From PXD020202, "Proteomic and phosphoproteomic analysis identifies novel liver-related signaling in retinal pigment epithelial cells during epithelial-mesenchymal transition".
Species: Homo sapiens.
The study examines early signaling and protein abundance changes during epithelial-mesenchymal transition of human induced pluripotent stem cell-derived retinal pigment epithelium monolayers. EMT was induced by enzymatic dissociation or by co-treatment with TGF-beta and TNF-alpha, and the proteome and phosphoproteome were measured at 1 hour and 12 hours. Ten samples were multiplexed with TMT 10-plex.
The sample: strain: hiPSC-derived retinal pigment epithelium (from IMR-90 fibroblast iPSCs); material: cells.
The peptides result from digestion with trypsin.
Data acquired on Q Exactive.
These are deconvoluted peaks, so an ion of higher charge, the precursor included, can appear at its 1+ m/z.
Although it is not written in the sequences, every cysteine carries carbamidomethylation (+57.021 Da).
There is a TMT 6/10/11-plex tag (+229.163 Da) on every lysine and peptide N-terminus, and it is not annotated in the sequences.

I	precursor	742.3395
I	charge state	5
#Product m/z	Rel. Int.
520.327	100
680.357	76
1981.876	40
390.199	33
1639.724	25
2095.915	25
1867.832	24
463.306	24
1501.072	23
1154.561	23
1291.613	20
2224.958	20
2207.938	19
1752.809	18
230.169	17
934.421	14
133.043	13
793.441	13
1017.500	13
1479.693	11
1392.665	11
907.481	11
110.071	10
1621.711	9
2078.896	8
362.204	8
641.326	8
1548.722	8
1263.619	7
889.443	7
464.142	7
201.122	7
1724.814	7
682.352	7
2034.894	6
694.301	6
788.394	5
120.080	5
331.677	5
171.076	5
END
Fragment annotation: 110.071 = imm. H, 120.080 = imm. F, 133.043 = imm. C(cam), 230.169 = cleaved tag, 331.677 = y4-H2O^2+, 362.204 = a1, 390.199 = b1, 463.306 = y2, 464.142 = int CTSD, 520.327 = y3, 641.326 = b4, 680.357 = y4, 788.394 = b5, 793.441 = y5, 889.443 = b6, 907.481 = y6, 934.421 = b14^2+, 1017.500 = b7, 1154.561 = b8, 1263.619 = a9, 1291.613 = b9, 1392.665 = b10, 1479.693 = b11, 1621.711 = b12-H2O, 1639.724 = b12, 1724.814 = a13, 1752.809 = b13, 1867.832 = b14, 1981.876 = b15, 2078.896 = b16-NH3, 2095.915 = b16, 2207.938 = b17-NH3, 2224.958 = b17
First choice: CPPGFTQHHTSCIDNNECTSDINLCGSK (firm)
Modified residues: only the fixed ones
Formula: C146[13C]8H241N43[15N]2O53S4
Calculated monoisotopic mass: 3706.6638 Da
Bond coverage: 20 of 27
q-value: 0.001
From protein: Fibrillin-1 (FBN1, P35555)
Species: Homo sapiens
Observed mass: 3706.661 Da
Order not fixed by the main ion series: P2-G4, C18-I22, S27-K28